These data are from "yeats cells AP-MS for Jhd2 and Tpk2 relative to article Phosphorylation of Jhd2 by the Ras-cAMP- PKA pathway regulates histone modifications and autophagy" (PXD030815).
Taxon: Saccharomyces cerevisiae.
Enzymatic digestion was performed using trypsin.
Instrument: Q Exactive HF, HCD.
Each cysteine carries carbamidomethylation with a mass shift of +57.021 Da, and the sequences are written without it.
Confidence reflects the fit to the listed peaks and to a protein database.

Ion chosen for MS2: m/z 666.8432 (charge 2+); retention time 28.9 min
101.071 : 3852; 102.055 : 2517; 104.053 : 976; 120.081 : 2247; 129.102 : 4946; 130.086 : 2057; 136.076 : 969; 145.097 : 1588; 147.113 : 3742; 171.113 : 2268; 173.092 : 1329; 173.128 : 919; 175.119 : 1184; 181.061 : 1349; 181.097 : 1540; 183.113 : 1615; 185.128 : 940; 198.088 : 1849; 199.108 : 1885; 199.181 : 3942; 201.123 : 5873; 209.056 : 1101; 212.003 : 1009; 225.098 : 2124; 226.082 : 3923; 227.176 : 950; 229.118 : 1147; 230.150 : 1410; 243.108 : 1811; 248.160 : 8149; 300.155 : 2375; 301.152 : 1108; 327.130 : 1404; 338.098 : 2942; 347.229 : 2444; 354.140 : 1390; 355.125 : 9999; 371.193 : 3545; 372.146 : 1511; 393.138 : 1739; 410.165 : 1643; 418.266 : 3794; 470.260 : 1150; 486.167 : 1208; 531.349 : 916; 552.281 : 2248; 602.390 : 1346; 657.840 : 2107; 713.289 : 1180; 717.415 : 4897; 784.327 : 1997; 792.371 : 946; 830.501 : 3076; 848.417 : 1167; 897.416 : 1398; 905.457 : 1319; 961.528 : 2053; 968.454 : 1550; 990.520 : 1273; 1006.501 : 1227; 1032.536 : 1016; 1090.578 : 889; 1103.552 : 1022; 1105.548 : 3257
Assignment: QNEMIDAIAVTK (0.99)
Modified residues: none; Chemical formula: C56H97N15O20S; Explained intensity: 68%; Protein: Large ribosomal subunit protein uL3 (RPL3, P14126); Protein positions: 211-222; Peptide ends: one end was not made by the enzyme; Order taken from the database: Q1-N2
Ion assignments: a1 = 101.07; imm(E) = 102.06; imm(M) = 104.05; y1-H2O = 129.10; y1-NH3 = 130.09; y1 = 147.11; internal-AV = 171.11; internal-VT-CO = 173.13; internal-VT-H2O = 183.11; internal-AI = 185.13; internal-VT = 201.12; b2-H2O = 225.10; b2-NH3 = 226.08; internal-ID = 229.12; y2-H2O = 230.15; b2 = 243.11; y2 = 248.16; internal-IDA = 300.16; y3 = 347.23; b3-H2O = 354.14; b3-NH3 = 355.13; internal-DAIA = 371.19; b3 = 372.15; y4 = 418.27; b4-NH3 = 486.17; y5 = 531.35; y6 = 602.39; prec-H2O 2+ = 657.84; b6-H2O = 713.29; y7 = 717.42; b7-H2O = 784.33; y8 = 830.50; b8-H2O = 897.42; y9 = 961.53; b9-H2O = 968.45; y10 = 1090.58